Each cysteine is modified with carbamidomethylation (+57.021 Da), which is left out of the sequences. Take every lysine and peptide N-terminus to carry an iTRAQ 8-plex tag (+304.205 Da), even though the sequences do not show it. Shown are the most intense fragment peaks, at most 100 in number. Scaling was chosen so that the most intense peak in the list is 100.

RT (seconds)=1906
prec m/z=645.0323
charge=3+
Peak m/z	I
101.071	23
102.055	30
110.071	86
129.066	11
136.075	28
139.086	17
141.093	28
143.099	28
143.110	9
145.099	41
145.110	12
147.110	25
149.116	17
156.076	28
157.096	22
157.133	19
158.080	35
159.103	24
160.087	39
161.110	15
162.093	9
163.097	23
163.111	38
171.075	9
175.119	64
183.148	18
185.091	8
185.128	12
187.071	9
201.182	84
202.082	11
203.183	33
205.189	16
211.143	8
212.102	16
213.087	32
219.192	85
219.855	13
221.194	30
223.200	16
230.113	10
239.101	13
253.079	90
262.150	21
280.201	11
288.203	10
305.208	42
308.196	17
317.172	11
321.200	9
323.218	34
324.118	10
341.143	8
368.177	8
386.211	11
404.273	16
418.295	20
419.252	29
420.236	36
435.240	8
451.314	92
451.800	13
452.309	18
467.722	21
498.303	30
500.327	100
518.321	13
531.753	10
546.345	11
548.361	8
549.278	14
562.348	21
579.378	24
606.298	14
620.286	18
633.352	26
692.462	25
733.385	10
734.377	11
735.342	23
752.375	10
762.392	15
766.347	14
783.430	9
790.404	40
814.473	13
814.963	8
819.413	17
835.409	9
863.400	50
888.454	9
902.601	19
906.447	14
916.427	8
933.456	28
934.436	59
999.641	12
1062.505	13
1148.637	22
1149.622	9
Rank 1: DEGEQAPPIIQK, very high
Mods: only the fixed ones; Mass error: -1.4 ppm; Cleavages seen: 10 of 11; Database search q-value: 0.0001; From protein: Microtubule-associated protein RP/EB family member 3 (C7M84_009833, A0A3R7QM52); Residues: 225-236; Protein's organism: Penaeus vannamei; Neutral mass: 1932.075 Da; Peptide ends: one end was not made by the enzyme; Order not fixed by the main ion series: P8-I9
Peak labels: y1 at 451.314 | y2 at 579.378 | y3 at 692.462 | y5 at 902.601 | y5++ at 451.800 | y6 at 999.641 | y6++ at 500.327 | b1 at 420.236 | b2 at 549.278 | b3 at 606.298 | b4 at 735.342 | b5 at 863.400 | b6 at 934.436 | y2-NH3 at 562.348 | b6-H2O at 916.427 | a5 at 835.409 | a6 at 906.447 | internal PPI at 308.196 | Imm-Q at 101.071 | Imm-E at 102.055

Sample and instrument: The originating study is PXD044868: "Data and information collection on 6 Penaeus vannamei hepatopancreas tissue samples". Sample source (organism): Penaeus vannamei. Recorded for this sample: material: hepatopancreas; treatment: white spot syndrome virus infection; time: 12 h post infection. The protease here was trypsin. Measurements were performed with Q Exactive HF as the instrument.